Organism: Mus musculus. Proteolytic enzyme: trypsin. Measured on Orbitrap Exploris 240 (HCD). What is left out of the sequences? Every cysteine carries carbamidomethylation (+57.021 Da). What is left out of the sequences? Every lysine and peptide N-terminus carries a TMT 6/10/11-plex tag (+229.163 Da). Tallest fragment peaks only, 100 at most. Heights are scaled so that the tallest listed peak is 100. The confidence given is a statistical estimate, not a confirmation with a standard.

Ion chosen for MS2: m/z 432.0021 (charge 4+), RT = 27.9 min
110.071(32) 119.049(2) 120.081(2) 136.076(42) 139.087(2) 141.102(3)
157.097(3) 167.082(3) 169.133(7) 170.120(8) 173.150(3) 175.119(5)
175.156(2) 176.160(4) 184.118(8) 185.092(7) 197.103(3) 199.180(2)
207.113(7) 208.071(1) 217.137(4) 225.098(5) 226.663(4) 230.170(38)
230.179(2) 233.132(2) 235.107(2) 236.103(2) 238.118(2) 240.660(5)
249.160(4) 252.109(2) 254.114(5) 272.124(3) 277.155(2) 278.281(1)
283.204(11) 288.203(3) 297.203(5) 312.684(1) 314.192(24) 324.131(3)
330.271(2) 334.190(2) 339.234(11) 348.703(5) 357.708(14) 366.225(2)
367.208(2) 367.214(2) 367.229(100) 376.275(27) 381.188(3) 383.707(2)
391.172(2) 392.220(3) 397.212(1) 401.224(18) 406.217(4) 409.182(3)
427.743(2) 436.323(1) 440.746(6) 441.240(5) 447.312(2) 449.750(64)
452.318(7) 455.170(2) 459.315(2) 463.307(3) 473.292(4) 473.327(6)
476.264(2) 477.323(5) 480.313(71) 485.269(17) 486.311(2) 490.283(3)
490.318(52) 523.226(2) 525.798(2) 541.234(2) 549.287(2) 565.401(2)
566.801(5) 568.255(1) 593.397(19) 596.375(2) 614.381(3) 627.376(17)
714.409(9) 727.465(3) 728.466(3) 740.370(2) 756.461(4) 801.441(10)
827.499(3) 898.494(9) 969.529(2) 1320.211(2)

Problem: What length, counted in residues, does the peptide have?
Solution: A total of 11 residues.

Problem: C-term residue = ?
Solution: Lysine, written K.

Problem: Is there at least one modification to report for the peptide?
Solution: No modifications to list.

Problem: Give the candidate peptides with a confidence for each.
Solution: HIIYAPSSHNK (0.99)

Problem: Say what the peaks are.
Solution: 367.229 -> b1 | 480.313 -> b2 | 449.750 -> y6^2+ | 490.318 -> y2 | 136.076 -> imm Y | 230.170 -> tag ion | 110.071 -> imm H | 376.275 -> y1 | 314.192 -> y3^2+ | 593.397 -> b3 | 401.224 -> y5^2+ | 627.376 -> y3 | 485.269 -> y7^2+ | 357.708 -> y4^2+ | 339.234 -> a1 | 801.441 -> y5 | 714.409 -> y4 | 898.494 -> y6 | 184.118 -> b1^2+ | 452.318 -> a2 | 207.113 -> int(YA-CO) | 185.092 -> int(PS) | 440.746 -> y6-H2O^2+ | 240.660 -> b2^2+ | 225.098 -> int(SH) | 441.240 -> y6-NH3^2+ | 297.203 -> b3^2+ | 566.801 -> y8^2+ | 348.703 -> y4-H2O^2+ | 254.114 -> int(PSS-H2O) | 473.292 -> y2-NH3 | 756.461 -> b4 | 249.160 -> int(IY-CO) | 167.082 -> int(PS-H2O) | 157.097 -> int(PS-CO) | 392.220 -> y5-H2O^2+ | 409.182 -> int(PSSH) | 197.103 -> int(SH-CO) | 272.124 -> int(PSS) | 728.466 -> a4 | 827.499 -> b5 | 235.107 -> int(YA) | 523.226 -> int(PSSHN) | 277.155 -> int(IY) | 476.264 -> y7-H2O^2+ | 427.743 -> precursor-NH3^4+ | 969.529 -> y7 | 252.109 -> int(HN) | 565.401 -> a3

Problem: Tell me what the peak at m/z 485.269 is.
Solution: The ion observed at m/z 485.269 is y7^2+. It represents the last 7 residues (APSSHNK), charge 2+.

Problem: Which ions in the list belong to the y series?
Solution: y1, y2, y3, y4, y5, y6, y7 and y8.

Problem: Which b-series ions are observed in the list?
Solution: b1, b2, b3, b4 and b5.

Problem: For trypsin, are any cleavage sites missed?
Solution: Missed cleavages: none.